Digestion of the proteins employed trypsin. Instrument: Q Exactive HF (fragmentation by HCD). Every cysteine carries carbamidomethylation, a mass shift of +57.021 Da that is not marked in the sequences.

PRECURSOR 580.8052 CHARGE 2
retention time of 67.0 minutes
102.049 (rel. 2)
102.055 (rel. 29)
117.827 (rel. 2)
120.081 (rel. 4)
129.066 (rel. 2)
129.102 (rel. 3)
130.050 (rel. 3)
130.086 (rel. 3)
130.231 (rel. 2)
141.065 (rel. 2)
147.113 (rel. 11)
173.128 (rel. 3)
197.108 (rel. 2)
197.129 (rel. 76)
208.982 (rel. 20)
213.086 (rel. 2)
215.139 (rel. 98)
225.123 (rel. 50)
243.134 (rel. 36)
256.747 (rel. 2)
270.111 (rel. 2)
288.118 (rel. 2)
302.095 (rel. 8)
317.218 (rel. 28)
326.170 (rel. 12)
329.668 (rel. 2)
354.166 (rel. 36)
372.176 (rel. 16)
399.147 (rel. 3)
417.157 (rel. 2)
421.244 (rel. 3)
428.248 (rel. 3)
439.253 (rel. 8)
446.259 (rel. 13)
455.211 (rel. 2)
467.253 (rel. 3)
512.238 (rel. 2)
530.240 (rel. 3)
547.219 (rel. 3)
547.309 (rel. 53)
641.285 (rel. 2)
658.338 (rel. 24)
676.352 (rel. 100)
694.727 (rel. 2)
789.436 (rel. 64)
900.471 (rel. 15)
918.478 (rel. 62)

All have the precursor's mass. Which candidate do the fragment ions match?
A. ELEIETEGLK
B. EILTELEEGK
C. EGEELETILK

A. The counts of b and y ions that match are 9 for A, 3 for B and 1 for C.

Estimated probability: 0.99
Assignments:
ion	m/z
a1	102.055
y1-18	129.102
y1-17	130.086
y1	147.113
a2	215.139
b2-18	225.123
b2	243.134
int. TEG	288.118
y3	317.218
b3-18	354.166
b3	372.176
y4-18	428.248
y4	446.259
b4-18	467.253
y5	547.309
y6-18	658.338
y6	676.352
y7	789.436
y8-18	900.471
y8	918.478